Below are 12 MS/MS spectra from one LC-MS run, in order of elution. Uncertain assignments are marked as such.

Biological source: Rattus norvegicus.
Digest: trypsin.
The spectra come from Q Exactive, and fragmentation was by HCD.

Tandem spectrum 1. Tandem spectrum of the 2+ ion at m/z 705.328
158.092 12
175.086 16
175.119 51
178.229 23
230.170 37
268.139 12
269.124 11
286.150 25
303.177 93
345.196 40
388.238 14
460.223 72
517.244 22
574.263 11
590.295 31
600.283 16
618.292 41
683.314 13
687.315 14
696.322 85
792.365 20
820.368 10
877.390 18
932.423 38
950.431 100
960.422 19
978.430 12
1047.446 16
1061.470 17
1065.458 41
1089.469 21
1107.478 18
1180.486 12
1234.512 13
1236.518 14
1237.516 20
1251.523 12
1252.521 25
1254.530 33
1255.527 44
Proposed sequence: [TMT6plex]-DDGTW[Oxidation]GTEQR
Confidence: 90%
Modifications: a TMT 6/10/11-plex tag on the N-terminus and oxidation on W5
Fragment annotation:
- y(1)-NH3+, 158.092
- y(1)+, 175.119
- intact tag, 230.170
- y(2)-NH3+, 286.150
- y(2)+, 303.177
- b(1)+, 345.196
- b(2)+, 460.223
- b(3)+, 517.244
- a(4)+, 590.295
- b(4)-H2O+, 600.283
- b(4)+, 618.292
- precursor-H2O++, 696.322
- y(6)+, 792.365
- b(5)+, 820.368
- b(6)+, 877.390
- y(8)-H2O+, 932.423
- y(8)+, 950.431
- b(7)-H2O+, 960.422
- b(7)+, 978.430
- y(9)-H2O+, 1047.446
- y(9)+, 1065.458
- b(8)-H2O+, 1089.469
- b(8)+, 1107.478

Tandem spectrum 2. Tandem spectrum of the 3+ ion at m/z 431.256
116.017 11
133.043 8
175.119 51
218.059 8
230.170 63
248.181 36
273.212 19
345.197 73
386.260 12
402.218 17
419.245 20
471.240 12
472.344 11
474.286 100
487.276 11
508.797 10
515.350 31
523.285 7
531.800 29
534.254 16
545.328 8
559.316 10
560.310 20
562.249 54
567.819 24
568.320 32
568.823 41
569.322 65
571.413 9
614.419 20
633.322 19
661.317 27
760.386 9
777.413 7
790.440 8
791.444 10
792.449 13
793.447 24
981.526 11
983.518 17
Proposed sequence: [TMT6plex]-N[Deamidated]GC[Carbamidomethyl]VVK[TMT6plex]R
Confidence: 99%
Modifications: a TMT 6/10/11-plex tag on the N-terminus, deamidation on N1, carbamidomethylation on C3 and a TMT 6/10/11-plex tag on K6
Fragment annotation:
- imm. C(cam), 133.043
- y(1)+, 175.119
- int. GC[Carbamidomethyl], 218.059
- intact tag, 230.170
- b(1)+, 345.197
- b(2)+, 402.218
- y(6)++, 474.286
- y(2)-NH3+, 515.350
- a(3)+, 534.254
- b(3)+, 562.249
- y(3)-NH3+, 614.419
- a(4)+, 633.322
- b(4)+, 661.317
- b(5)+, 760.386

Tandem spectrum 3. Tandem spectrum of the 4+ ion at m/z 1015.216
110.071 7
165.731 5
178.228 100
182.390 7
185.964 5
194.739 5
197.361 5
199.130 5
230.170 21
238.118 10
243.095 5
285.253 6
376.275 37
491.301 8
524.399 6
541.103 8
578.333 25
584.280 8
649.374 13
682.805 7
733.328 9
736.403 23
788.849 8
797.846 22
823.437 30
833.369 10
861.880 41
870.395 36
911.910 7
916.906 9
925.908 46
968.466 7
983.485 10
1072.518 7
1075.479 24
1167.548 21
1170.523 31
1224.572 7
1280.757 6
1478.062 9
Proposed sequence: [TMT6plex]-GHTGPSSN[Deamidated]SDHGTEAGQIGEPGTATGEAGPSC[Carbamidomethyl]SSASDK[TMT6plex]
Confidence: 80%
Fragment annotation:
- imm. H, 110.071
- intact tag, 230.170
- y(1)+, 376.275
- y(2)+, 491.301
- y(3)+, 578.333
- y(9)++, 584.280
- y(4)+, 649.374
- b(12)++, 682.805
- b(13)++, 733.328
- y(5)+, 736.403
- b(14)-H2O++, 788.849
- b(14)++, 797.846
- y(6)+, 823.437
- b(15)++, 833.369
- b(16)++, 861.880
- b(17)-H2O++, 916.906
- b(17)++, 925.908
- b(8)+, 968.466
- b(20)++, 1075.479
- y(9)+, 1167.548
- b(10)+, 1170.523
- y(10)+, 1224.572

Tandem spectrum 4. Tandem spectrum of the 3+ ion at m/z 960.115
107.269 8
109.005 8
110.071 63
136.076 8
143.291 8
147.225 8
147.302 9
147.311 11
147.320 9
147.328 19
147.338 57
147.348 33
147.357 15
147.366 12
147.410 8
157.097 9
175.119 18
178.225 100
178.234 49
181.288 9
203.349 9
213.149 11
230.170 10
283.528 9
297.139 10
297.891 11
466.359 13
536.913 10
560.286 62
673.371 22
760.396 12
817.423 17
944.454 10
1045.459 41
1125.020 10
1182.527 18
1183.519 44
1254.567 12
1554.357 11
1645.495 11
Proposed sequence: [TMT6plex]-SQDLSGPASN[Deamidated]GGVSHAHSYEAQYER picked at isotope +1
Confidence: 80%
Next best: [TMT6plex]-SQDLSGPASNGGVSHAHSYEAQYER picked at isotope +2, probability 10%
Fragment annotation for the first candidate:
- imm. H, 110.071
- imm. Y, 136.076
- y(1)+, 175.119
- intact tag, 230.170
- b(3)+, 560.286
- b(4)+, 673.371
- b(5)+, 760.396
- b(6)+, 817.423
- y(8)+, 1045.459
- y(9)+, 1182.527

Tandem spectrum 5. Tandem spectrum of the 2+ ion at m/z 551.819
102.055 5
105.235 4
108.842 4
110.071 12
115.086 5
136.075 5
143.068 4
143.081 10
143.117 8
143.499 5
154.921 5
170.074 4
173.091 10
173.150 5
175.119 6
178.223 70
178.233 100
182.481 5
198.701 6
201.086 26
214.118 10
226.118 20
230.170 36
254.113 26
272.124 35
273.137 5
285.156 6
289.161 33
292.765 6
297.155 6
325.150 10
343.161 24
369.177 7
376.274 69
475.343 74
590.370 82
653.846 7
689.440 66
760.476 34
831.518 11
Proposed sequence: EAAAAVDVK[TMT6plex]
Confidence: 99%
Modifications: a TMT 6/10/11-plex tag on K9
Fragment annotation:
- a(1)+, 102.055
- int. AA-CO, 115.086
- int. AA, 143.081
- a(2)+, 173.091
- b(2)+, 201.086
- int. AAA, 214.118
- intact tag, 230.170
- b(3)-H2O+, 254.113
- b(3)+, 272.124
- int. AAAA, 285.156
- b(4)-H2O+, 325.150
- b(4)+, 343.161
- y(1)+, 376.274
- y(2)+, 475.343
- y(3)+, 590.370
- y(4)+, 689.440
- y(5)+, 760.476
- y(6)+, 831.518

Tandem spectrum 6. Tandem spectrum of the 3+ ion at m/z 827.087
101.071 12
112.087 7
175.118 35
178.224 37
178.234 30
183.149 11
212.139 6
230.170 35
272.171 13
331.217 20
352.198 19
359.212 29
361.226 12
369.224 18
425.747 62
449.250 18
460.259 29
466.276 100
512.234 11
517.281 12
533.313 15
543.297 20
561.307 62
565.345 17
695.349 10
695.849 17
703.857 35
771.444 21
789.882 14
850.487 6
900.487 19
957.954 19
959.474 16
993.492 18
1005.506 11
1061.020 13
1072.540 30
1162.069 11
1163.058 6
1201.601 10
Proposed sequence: [TMT6plex]-ETTPLEGDQQQGDERVPPPR picked at isotope +1
Confidence: 99%
Modifications: a TMT 6/10/11-plex tag on the N-terminus
Fragment annotation:
- imm. Q, 101.071
- imm. R-NH3, 112.087
- y(1)+, 175.118
- intact tag, 230.170
- y(2)+, 272.171
- a(1)+, 331.217
- y(3)-NH3+, 352.198
- b(1)+, 359.212
- y(6)++, 361.226
- y(3)+, 369.224
- y(7)++, 425.747
- y(4)-NH3+, 449.250
- b(2)+, 460.259
- y(4)+, 466.276
- int. PLEGD, 512.234
- a(3)+, 533.313
- b(3)-H2O+, 543.297
- b(3)+, 561.307
- y(5)+, 565.345
- y(12)-NH3++, 695.349
- y(12)-NH3++ isotope, 695.849
- y(12)++, 703.857
- b(5)+, 771.444
- y(14)++, 789.882
- y(7)+, 850.487
- b(6)+, 900.487
- y(17)++, 959.474
- y(9)-NH3+, 1005.506
- b(8)+, 1072.540

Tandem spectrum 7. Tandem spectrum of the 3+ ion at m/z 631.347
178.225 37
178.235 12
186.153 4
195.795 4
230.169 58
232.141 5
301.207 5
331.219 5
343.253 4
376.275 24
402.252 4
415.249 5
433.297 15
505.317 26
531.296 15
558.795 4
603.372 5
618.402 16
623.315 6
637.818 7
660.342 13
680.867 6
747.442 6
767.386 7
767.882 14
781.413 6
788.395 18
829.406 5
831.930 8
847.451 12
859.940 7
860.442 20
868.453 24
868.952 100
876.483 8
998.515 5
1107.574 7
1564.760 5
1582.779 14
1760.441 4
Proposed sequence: [TMT6plex]-TAEEQAREEIEK[TMT6plex] picked at isotope +1
Confidence: 99%
Modifications: a TMT 6/10/11-plex tag on the N-terminus and a TMT 6/10/11-plex tag on K12
Fragment annotation:
- intact tag, 230.169
- b(1)+, 331.219
- y(1)+, 376.275
- b(2)+, 402.252
- y(2)+, 505.317
- b(3)+, 531.296
- y(3)+, 618.402
- b(4)+, 660.342
- y(9)++, 680.867
- y(4)+, 747.442
- b(5)+, 788.395
- y(5)+, 876.483
- b(7)-NH3+, 998.515

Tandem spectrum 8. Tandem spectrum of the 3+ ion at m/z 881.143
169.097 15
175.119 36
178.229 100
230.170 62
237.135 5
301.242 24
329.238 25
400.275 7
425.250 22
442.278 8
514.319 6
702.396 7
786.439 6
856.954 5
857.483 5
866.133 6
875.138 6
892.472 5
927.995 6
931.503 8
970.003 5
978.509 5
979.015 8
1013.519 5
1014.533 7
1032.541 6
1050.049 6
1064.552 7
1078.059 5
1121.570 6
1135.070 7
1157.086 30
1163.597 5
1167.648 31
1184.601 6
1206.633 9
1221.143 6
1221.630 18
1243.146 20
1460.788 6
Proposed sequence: [TMT6plex]-VANTSTQTMGPRPAAAATAATPAVR picked at isotope +1
Confidence: 99%
Modifications: a TMT 6/10/11-plex tag on the N-terminus
Fragment annotation:
- int. PA, 169.097
- y(1)+, 175.119
- intact tag, 230.170
- a(1)+, 301.242
- b(1)+, 329.238
- b(2)+, 400.275
- y(4)-NH3+, 425.250
- y(4)+, 442.278
- b(3)+, 514.319
- b(5)+, 702.396
- y(8)+, 786.439
- b(15)++, 856.954
- y(9)+, 857.483
- precursor-NH3+++, 875.138
- b(16)++, 892.472
- b(17)++, 927.995
- b(7)+, 931.503
- y(20)++, 970.003
- b(18)++, 978.509
- b(18)++ isotope, 979.015
- y(21)++, 1013.519
- b(8)-H2O+, 1014.533
- b(8)+, 1032.541
- b(9)+, 1163.597
- y(13)+, 1167.648
- y(16)-NH3+, 1460.788

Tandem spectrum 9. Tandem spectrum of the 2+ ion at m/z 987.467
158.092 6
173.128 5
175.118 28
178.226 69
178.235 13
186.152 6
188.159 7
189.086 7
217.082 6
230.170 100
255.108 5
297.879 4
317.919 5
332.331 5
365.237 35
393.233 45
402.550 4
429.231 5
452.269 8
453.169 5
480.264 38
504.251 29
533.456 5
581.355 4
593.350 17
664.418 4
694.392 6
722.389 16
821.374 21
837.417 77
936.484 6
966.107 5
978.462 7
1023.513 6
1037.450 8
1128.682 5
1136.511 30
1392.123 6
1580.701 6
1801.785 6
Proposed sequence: [TMT6plex]-YSLEDVSETSEQSNR picked at isotope +1
Confidence: 99%
Modifications: a TMT 6/10/11-plex tag on the N-terminus
Fragment annotation:
- y(1)-NH3+, 158.092
- y(1)+, 175.118
- int. TS, 189.086
- int. SE, 217.082
- intact tag, 230.170
- a(1)+, 365.237
- b(1)+, 393.233
- a(2)+, 452.269
- b(2)+, 480.264
- y(4)+, 504.251
- b(3)+, 593.350
- a(4)+, 694.392
- b(4)+, 722.389
- y(7)+, 821.374
- b(5)+, 837.417
- b(6)+, 936.484
- b(7)+, 1023.513
- y(9)+, 1037.450
- y(10)+, 1136.511
- y(14)+, 1580.701

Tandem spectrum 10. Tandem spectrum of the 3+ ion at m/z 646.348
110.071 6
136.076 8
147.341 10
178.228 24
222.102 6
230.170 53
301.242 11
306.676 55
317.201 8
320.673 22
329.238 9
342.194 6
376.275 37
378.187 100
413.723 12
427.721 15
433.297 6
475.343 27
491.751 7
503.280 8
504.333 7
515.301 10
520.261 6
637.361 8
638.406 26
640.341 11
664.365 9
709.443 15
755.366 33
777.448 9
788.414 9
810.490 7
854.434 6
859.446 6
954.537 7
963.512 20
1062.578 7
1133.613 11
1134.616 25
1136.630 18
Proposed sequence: [TMT6plex]-SWHDVQGSTAYVK[TMT6plex] picked at isotope +1
Confidence: 99%
Modifications: a TMT 6/10/11-plex tag on the N-terminus and a TMT 6/10/11-plex tag on K13
Fragment annotation:
- imm. H, 110.071
- imm. Y, 136.076
- intact tag, 230.170
- b(1)+, 317.201
- b(3)++, 320.673
- y(1)+, 376.275
- b(4)++, 378.187
- b(5)++, 427.721
- y(2)+, 475.343
- b(6)++, 491.751
- b(2)+, 503.280
- b(7)++, 520.261
- y(3)+, 638.406
- b(3)+, 640.341
- y(4)+, 709.443
- b(4)+, 755.366
- y(5)+, 810.490
- b(5)+, 854.434
- y(7)+, 954.537

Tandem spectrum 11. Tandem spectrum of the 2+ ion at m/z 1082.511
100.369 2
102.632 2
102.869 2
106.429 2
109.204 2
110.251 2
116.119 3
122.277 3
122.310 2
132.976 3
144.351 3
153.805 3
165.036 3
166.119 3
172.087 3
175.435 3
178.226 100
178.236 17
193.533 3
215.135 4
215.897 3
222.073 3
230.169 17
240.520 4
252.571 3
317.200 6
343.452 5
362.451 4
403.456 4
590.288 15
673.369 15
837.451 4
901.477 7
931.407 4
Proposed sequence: [TMT6plex]-SLQDLDM[Oxidation]PSPEDEGQTR picked at isotope +1
Confidence: 80%
Fragment annotation:
- intact tag, 230.169
- b(1)+, 317.200
- y(5)+, 590.288
- b(4)+, 673.369
- b(6)+, 901.477
- y(8)+, 931.407

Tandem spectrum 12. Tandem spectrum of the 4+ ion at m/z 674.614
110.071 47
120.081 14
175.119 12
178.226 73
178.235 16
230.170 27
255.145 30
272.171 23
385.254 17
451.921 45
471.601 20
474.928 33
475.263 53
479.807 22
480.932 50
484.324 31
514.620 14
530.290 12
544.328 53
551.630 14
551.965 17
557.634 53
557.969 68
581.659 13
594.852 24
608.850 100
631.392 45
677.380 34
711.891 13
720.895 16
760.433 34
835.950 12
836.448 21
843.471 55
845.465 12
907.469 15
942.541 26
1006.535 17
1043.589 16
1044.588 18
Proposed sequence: [TMT6plex]-QSGVK[TMT6plex]EEHSFTVM[Oxidation]EFVLPR picked at isotope +1
Confidence: 99%
Modifications: a TMT 6/10/11-plex tag on the N-terminus, a TMT 6/10/11-plex tag on K5 and oxidation on M13
Fragment annotation:
- imm. H, 110.071
- imm. F, 120.081
- y(1)+, 175.119
- intact tag, 230.170
- y(2)-NH3+, 255.145
- y(2)+, 272.171
- y(3)+, 385.254
- b(8)+++, 451.921
- b(5)++, 479.807
- b(9)+++, 480.932
- y(4)+, 484.324
- b(6)++, 544.328
- b(7)++, 608.850
- y(5)+, 631.392
- b(8)++, 677.380
- b(9)-H2O++, 711.891
- b(9)++, 720.895
- y(6)+, 760.433
- b(11)-H2O++, 835.950
- b(11)-H2O++ isotope, 836.448
- y(7)-CH4SO+, 843.471
- y(7)+, 907.469
- y(8)-CH4SO+, 942.541
- y(8)+, 1006.535
- y(9)-CH4SO+, 1043.589
- y(9)-CH4SO+ isotope, 1044.588